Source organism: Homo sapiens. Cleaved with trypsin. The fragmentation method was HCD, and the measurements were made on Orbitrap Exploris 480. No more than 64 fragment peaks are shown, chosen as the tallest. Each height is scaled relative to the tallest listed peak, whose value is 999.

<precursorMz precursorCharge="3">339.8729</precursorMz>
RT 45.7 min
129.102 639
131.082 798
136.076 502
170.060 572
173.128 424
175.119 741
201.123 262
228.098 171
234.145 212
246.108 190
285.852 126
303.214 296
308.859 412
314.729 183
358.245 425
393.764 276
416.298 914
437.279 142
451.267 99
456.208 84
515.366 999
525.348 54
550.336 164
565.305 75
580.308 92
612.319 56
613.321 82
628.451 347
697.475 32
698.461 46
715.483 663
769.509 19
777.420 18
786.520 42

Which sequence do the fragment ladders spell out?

Neutral mass 1016.597 Da (precursor m/z 339.8729, 3+).

y ions: C-terminus first, starting mass water plus a proton (19.018):
y1 175.119: +156.101 = R
y2 303.214: +128.095 = K
y3 416.298: +113.084 = L/I
y4 515.366: +99.068 = V
y5 628.451: +113.085 = L/I
y6 715.483: +87.032 = S
y7 786.520: +71.037 = A
The last y ion falls 231.08 short of MH+, which corresponds to tentatively C + Q, order unknown

Together the steps give (231.08 Da)ASLVLKR, with each open stretch written as its mass. Each L may be isoleucine.

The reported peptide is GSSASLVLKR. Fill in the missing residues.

231.08 Da is GSS, whose residues add up to 231.086.
Calculated mass 1016.598 Da; observed 1016.597 Da.

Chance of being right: 99%
Ion assignments: y1+ at 175.119, y2+ at 303.214, y3+ at 416.298, y4+ at 515.366, y5+ at 628.451, y5++ at 314.729, y6+ at 715.483, y6++ at 358.245, y7+ at 786.520, y7++ at 393.764, y8++ at 437.279, y6-H2O+ at 697.475, y6-NH3+ at 698.461, int SL-CO at 173.128, int SL at 201.123, int SSA-H2O at 228.098, int SSA at 246.108